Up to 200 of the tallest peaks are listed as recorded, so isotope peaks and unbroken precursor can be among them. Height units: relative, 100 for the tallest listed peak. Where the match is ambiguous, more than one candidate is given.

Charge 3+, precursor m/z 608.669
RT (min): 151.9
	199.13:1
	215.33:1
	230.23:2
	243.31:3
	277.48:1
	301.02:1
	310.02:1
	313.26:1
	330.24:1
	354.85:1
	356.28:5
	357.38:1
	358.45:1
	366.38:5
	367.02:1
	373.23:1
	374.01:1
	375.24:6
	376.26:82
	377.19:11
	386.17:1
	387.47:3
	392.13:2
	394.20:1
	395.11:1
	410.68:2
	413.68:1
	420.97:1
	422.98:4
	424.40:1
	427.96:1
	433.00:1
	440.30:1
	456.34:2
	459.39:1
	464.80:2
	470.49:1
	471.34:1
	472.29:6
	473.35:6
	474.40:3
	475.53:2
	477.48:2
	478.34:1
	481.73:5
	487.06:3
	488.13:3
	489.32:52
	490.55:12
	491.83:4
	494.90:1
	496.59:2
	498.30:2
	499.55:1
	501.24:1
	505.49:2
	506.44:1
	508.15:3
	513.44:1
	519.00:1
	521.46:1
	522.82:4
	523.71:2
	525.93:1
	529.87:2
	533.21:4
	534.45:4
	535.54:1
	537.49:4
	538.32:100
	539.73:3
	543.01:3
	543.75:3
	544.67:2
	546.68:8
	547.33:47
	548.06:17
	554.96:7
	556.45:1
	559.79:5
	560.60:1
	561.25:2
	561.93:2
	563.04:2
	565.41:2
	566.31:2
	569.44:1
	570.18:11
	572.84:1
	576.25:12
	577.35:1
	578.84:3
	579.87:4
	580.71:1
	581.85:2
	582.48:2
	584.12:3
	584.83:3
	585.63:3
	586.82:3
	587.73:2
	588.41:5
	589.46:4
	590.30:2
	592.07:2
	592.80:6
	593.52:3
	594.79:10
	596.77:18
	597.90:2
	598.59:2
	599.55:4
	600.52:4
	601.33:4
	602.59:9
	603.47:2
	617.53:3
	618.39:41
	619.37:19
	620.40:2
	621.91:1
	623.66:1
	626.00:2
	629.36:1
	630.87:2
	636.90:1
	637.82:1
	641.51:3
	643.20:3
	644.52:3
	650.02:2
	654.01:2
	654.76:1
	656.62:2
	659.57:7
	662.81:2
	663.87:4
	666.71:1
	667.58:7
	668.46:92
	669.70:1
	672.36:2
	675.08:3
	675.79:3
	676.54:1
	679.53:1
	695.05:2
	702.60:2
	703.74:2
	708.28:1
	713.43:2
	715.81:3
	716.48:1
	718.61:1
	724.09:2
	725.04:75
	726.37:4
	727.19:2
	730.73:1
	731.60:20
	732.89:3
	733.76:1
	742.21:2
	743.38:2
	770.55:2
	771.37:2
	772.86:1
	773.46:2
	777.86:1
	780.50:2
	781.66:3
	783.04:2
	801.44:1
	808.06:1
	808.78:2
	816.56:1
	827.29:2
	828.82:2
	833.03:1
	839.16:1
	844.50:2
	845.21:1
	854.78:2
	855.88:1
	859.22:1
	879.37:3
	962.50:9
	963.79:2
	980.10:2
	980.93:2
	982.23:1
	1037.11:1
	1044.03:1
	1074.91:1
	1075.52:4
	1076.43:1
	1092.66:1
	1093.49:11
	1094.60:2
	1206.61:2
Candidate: (tmt)-EQS(ph)PQTLLELK(tmt) (confidence 0.99)
Mods: a TMT 6/10/11-plex tag on the N-terminus, phosphorylation on S3 and a TMT 6/10/11-plex tag on K11
Elemental formula: C72[13C]8H137N16[15N]2O27P
Theoretical neutral mass: 1822.9847 Da
Bonds covered: 5 of 10
From protein: Protein phosphatase 1 regulatory inhibitor subunit 16B (Ppp1r16b, Q8VHQ3)
Position in protein: 475-485
Organism: Mus musculus
Observed mass: 1822.985 Da
Order not fixed by the main ion series: E1-Q5, T6-L7
Fragment ions:
y1: 376.26
y1 iso1: 377.19
y2-17: 472.29
y2: 489.32
b7-18^2: 538.32
b7^2: 547.33
prec-98^3: 576.25
b8-18^2: 594.79
prec-18^3: 602.59
y3: 618.39
b9^2: 668.46
y4-18: 713.43
b10^2: 725.04
y4: 731.60
b5: 879.37
b6-18: 962.50
b7-18: 1075.52
b7-18 iso1: 1076.43
b7: 1093.49
b7 iso1: 1094.60
b8: 1206.61

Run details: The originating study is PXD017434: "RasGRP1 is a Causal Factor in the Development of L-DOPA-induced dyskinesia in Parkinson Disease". The sample was prepared from Mus musculus. The study asks how striatal RasGRP1 contributes to L-DOPA-induced dyskinesia in a 6-hydroxydopamine lesioned mouse model of Parkinson disease. Striatum from wild type and RasGRP1 knockout mice treated with L-DOPA was analysed by TMT-labelled phosphoproteomics, with both genotypes multiplexed in each plex. Experimental condition: material: striatum; treatment: L-DOPA; extract: phosphopeptide enrichment (Fe-NTA). Protein cleavage by trypsin. The instrument was Orbitrap Fusion, and the fragmentation method was CID. Fragment masses are of low resolution, good to about 0.5 m/z.